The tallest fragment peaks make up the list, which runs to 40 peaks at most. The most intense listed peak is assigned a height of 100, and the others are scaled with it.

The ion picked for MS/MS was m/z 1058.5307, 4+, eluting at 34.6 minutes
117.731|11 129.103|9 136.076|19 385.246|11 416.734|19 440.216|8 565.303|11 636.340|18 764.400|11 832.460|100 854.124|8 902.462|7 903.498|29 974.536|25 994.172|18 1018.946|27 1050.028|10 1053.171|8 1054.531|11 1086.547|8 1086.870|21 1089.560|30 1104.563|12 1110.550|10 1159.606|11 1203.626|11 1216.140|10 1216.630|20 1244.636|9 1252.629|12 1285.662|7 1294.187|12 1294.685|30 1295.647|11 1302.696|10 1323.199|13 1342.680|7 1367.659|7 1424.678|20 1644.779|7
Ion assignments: y5 (565.303), y6 +A (636.340), y8 +PV (832.460), y8^2+ (416.734), y9 +A (903.498), y10 +A (974.536), y11 +D (1089.560), y12 +Y (1252.629), y13 +D (1367.659), y14 +G (1424.678), y16 +GY (1644.779), b4 (385.246), b10 (1104.563), b11 +V (1203.626), b12 +V (1302.696), b21^2+ (1159.606), b22^2+ +L (1216.140), b23^2+ +G (1244.636), b24^2+ +V (1294.187), b30^3+ (1086.547), y1-H2O (129.103), b12-NH3 (1285.662), internal PVAGD (440.216), imm Y (136.076), b24^2+ isotope (1294.685)
Best hit: LGLTPDKDYTVVYSGKHDQSILGVGYGDYDAAPVAGDVFK
Confidence: highly likely
Other contenders: nothing close
Mods: none
Precursor mass error: +3.3 ppm
Matched intensity: 70%
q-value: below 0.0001
Protein match: Phosphonate ABC transporter, periplasmic phosphonate-binding protein, putative (DVU_1937, Q72AQ5)
Precursor neutral mass: 4230.094 Da
Residues whose order the peaks leave open: L1-T4, P5-T10, Y13-I21, G25-Y26, P33-V34, G36-K40

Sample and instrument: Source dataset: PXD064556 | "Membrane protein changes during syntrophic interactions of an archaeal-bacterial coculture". Species listed for the study: Nitratidesulfovibrio vulgaris str. Hildenborough and Methanococcus maripaludis S2. Sample conditions: material: whole cells; medium: CCMA medium, anaerobic, 37 °C; time: stationary phase. Digestion of the proteins employed trypsin. Spectra were recorded on Orbitrap Exploris 480 using HCD fragmentation.